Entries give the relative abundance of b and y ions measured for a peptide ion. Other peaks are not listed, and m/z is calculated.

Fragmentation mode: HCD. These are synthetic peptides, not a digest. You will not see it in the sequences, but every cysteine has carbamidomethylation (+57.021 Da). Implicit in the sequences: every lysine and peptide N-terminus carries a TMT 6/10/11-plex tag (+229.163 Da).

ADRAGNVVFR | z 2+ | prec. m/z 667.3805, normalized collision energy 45
175.12 999 "y1"
301.21 120 "b1"
322.19 130 "y2"
407.72 270 "b6(2+)"
416.23 350 "b2"
421.26 60 "y3"
457.26 180 "b7(2+)"
459.77 160 "y8(2+)"
506.79 80 "b8(2+)"
520.32 60 "y4"
572.34 60 "b3"
580.32 70 "b9(2+)"
634.37 30 "y5"
691.39 130 "y6"
700.39 40 "b5"
762.43 240 "y7"
814.44 180 "b6"
913.51 90 "b7"
918.53 40 "y8"
1012.57 50 "b8"

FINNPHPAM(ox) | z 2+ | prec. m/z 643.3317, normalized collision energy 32
166.05 180 "y1"
237.09 140 "y2"
334.14 579 "y3"
377.24 100 "b1"
471.20 10 "y4"
476.76 220 "b6(2+)"
490.32 110 "b2"
525.29 50 "b7(2+)"
560.81 140 "b8(2+)"
568.25 40 "y5"
604.37 250 "b3"
718.41 999 "b4"
815.46 130 "b5"
952.52 509 "b6"

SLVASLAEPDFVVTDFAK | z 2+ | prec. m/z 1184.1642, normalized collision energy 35
317.20 283 "b1"
376.28 549 "y1"
430.29 500 "b2"
447.31 300 "y2"
529.35 699 "b3"
594.38 666 "y3"
600.39 533 "b4"
687.42 583 "b5"
709.41 200 "y4"
800.51 483 "b6"
810.46 316 "y5"
871.55 649 "b7"
909.52 300 "y6"
1000.59 999 "b8"
1008.59 100 "y7"
1155.66 250 "y8"
1212.67 166 "b10"
1270.69 67 "y9"
1359.74 67 "b11"
1367.74 949 "y10"
1458.80 83 "b12"
1496.78 183 "y11"
1567.82 250 "y12"
1680.90 83 "y13"
1767.94 117 "y14"
1773.95 50 "b15"
1838.97 133 "y15"
1938.04 33 "y16"